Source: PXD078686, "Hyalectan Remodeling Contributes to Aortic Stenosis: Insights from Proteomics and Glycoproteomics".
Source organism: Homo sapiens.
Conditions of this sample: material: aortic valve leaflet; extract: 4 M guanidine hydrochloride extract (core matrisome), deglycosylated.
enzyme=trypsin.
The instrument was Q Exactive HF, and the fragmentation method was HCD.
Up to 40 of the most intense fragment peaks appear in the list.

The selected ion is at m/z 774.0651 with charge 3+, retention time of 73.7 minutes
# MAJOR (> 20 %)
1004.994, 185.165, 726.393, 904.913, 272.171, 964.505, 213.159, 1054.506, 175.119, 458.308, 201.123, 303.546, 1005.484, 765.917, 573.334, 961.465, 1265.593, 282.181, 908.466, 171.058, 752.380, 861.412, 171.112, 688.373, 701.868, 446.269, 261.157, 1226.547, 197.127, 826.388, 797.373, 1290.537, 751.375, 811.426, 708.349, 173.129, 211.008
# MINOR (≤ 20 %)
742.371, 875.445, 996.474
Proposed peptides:
1) VLVSLSAGGRDEGN(+0.98)YLDDALVR: 95%
PTMs: deamidation on N14
Elemental formula: C99H162N28O36
Precursor mass error: +1.2 ppm
Backbone bonds with an ion: 12 of 21
From protein: Annexin A4 (ANXA4, P09525)
Location: 151-172
Organism: Homo sapiens
Observed mass: 2319.173 Da
Order taken from the database: V1-L2, A7-G8, G9-D11, E12-N14, Y15-L16, A19-V21
Peak assignments: 175.12 [y1 +R]; 458.31 [y4 +ALV]; 573.33 [y5 +D]; 688.37 [y6 +D]; 964.51 [y8 +YL]; 1265.59 [y11 +EGN(+0.98)]; 797.37 [y14++ +GRD]; 861.41 [y16++ +AG]; 904.91 [y17++ +S]; 961.47 [y18++ +L]; 1004.99 [y19++ +S]; 1054.51 [y20++ +V]; 213.16 [b2 +VL]; 996.47 [y19-NH3++]; 751.38 [b15-H2O++]; 185.17 [a2]; 173.13 [internal SL-CO]; 201.12 [internal SL]